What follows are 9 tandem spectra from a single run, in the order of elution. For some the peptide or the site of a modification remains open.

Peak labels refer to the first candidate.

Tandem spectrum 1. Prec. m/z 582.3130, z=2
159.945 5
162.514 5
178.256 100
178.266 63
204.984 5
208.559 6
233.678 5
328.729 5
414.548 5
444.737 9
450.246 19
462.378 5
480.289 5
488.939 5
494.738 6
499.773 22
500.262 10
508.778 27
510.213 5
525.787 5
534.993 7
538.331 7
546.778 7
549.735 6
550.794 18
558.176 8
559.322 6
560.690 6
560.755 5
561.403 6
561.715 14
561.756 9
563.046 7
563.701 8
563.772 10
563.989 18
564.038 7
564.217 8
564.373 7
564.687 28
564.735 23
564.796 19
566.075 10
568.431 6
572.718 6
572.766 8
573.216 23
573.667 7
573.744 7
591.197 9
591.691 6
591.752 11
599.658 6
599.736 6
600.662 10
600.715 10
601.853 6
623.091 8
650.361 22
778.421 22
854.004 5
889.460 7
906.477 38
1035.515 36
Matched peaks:
450.246 y3
650.361 y5
778.421 y6
906.477 y7
1035.515 y8
499.773 b8++
889.460 y7-NH3
444.737 y7-H2O++
Best hit: KEQQSLQRF
Match confidence: very high
Theoretical neutral mass: 1162.6095 Da
Intensity explained: 21%
Bonds covered: 6 of 8
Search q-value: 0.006
Protein's organism: Homo sapiens

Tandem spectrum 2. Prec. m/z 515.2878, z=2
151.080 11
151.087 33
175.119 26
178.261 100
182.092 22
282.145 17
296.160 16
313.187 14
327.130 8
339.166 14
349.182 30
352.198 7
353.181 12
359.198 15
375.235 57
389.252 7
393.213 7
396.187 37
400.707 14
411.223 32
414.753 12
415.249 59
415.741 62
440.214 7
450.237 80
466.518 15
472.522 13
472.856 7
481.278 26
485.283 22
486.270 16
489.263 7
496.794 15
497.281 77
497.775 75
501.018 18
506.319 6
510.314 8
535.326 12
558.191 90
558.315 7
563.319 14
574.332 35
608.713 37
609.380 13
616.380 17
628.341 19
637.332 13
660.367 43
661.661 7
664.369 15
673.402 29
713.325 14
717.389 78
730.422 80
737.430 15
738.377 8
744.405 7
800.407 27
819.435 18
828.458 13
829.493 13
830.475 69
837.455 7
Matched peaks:
175.119 y1
349.182 y3
450.237 y4
563.319 y5
660.367 y6
717.389 y7
359.198 y7++
830.475 y8
415.741 y8++
313.187 b3
182.092 b2-H2O
296.160 b3-NH3
352.198 b4-H2O
353.181 b4-NH3
664.369 b7-NH3
837.455 b9-H2O
Best hit: QAIGPLTSSR
Match confidence: very high
Theoretical neutral mass: 1028.5615 Da
Intensity explained: 30%
Bonds covered: 7 of 9
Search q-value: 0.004
Protein's organism: Homo sapiens
Probable co-eluting peptide: EAVGGLQTVR (2+), giving y3 375.235, y5 616.380, y6 673.402, y7 730.422, y8 829.493

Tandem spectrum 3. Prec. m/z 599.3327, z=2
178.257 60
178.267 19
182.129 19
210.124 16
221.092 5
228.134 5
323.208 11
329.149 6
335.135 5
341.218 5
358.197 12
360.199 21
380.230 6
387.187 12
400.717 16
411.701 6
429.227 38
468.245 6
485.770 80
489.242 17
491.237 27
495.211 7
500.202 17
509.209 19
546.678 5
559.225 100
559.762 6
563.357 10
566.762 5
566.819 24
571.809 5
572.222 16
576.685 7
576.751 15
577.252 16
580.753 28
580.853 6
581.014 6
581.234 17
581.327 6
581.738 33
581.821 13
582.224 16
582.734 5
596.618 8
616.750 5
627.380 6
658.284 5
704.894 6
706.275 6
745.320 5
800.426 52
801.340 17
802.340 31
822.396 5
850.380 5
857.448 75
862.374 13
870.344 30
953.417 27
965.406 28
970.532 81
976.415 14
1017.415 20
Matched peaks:
360.199 y3
489.242 y4
800.426 y7
400.717 y7++
857.448 y8
429.227 y8++
970.532 y9
485.770 y9++
228.134 b2
341.218 b3
210.124 b2-H2O
323.208 b3-H2O
380.230 b4-H2O
Best hit: QVIGPLTEGQR
Match confidence: high
Theoretical neutral mass: 1196.6513 Da
Intensity explained: 35%
Bonds covered: 5 of 10
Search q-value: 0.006
Protein's organism: Homo sapiens

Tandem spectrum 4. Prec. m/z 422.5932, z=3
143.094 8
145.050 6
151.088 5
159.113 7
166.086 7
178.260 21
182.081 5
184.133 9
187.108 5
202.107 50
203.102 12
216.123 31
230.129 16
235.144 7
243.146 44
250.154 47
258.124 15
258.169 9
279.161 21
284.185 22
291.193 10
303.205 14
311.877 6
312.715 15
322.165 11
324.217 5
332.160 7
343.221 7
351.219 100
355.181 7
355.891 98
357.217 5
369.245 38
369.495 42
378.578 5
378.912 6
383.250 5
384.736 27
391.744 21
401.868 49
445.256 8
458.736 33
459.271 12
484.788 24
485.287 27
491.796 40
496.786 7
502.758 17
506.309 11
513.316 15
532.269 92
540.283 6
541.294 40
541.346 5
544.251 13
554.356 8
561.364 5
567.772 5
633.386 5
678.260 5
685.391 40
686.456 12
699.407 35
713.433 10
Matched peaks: nothing assigned
Best hit: not identified

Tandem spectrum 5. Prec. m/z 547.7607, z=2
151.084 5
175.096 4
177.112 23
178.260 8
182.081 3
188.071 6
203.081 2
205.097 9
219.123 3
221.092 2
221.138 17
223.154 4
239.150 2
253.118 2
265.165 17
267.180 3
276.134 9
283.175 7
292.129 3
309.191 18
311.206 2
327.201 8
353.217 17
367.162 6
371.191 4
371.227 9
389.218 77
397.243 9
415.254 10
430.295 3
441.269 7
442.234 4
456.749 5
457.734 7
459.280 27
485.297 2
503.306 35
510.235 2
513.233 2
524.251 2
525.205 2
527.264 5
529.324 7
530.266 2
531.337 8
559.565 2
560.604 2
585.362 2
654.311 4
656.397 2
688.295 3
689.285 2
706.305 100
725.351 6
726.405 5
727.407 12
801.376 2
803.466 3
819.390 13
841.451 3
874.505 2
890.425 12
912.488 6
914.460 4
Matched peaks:
205.097 y1
276.134 y2
389.218 y3
706.305 b6
819.390 b7
890.425 b8
688.295 b6-H2O
801.376 b7-H2O
Best hit: EEYQGVIAW
Match confidence: moderate
Probable co-eluting peptide: QEIPGEFIY (2+), giving y1 182.081, b3 371.191, y3 442.234, b6 654.311, y6 725.351, b8 914.460

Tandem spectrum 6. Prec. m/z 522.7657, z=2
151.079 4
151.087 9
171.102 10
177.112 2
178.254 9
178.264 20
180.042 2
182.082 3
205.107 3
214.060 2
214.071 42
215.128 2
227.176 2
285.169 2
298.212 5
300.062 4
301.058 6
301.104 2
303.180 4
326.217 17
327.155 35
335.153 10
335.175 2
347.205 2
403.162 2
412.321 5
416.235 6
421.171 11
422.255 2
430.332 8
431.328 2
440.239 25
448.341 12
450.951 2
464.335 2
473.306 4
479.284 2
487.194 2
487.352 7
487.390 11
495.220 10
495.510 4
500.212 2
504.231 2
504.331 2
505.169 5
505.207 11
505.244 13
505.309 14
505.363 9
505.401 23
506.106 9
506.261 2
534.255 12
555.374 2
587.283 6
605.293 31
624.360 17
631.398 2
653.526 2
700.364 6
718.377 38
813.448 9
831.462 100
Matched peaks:
303.180 y2
440.239 y3
587.283 y4
700.364 y5
813.448 y6
605.293 b6
285.169 y2-H2O
Best hit: SSGLLM(+15.99)HQR
Match confidence: moderate

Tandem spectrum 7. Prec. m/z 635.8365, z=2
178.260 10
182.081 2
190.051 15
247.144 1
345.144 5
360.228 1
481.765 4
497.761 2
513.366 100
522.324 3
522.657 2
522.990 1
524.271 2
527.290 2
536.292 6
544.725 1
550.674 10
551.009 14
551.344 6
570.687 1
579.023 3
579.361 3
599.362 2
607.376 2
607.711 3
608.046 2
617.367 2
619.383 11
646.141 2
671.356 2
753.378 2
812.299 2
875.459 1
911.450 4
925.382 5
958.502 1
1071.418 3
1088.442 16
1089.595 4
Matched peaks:
182.081 y1
524.271 y5
753.378 y8
911.450 y10
247.144 b2
360.228 b3
875.459 b10
1089.595 b12
958.502 b11-H2O
Best hit: VFIGTGATGATLY
Match confidence: high
Theoretical neutral mass: 1269.6605 Da
Intensity explained: 7%
Bonds covered: 6 of 12
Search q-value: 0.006
Protein's organism: Homo sapiens

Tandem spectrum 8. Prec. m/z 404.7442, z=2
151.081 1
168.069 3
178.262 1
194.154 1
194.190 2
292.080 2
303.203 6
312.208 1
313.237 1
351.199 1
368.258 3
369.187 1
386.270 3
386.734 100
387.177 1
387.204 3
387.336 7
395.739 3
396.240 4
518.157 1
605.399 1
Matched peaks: nothing assigned
Best hit: not identified

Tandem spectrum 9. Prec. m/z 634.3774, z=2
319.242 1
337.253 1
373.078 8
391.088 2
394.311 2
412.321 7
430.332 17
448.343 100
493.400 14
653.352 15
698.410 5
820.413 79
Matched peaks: nothing assigned
Best hit: unknown

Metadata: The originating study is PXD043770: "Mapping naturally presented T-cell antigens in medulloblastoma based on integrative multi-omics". Sample organism: Homo sapiens. Sample details: material: brain tumor tissue; clinical group: medulloblastoma; extract: HLA class I immunoprecipitation (W6/32). Was there a digestion step? No, the peptides were measured without protease treatment. MS/MS on Orbitrap Fusion Lumos, fragmentation by CID.